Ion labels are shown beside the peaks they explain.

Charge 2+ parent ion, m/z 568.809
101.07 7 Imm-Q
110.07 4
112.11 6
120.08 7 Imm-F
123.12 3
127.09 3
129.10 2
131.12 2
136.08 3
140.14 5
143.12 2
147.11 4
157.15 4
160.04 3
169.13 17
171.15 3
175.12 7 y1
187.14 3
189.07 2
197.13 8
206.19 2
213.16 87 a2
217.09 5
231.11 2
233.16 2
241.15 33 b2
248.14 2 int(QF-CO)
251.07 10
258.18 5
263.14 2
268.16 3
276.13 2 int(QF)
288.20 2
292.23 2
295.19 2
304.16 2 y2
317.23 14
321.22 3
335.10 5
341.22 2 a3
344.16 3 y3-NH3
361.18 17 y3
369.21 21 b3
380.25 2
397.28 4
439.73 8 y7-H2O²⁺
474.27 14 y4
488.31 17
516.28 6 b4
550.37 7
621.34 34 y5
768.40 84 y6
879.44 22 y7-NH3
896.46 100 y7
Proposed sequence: (+26)-TLQFFIGER (prob. 85%)
Modified residues: an acetaldehyde adduct on the N-terminus | Monoisotopic mass: 1135.6026 Da

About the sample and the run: Sample origin: Heligmosomoides polygyrus bakeri. Recorded for this sample: material: excretory-secretory products; time: L4 stage (6 days post infection). For digestion, trypsin was used. The instrument used was LTQ Orbitrap Elite.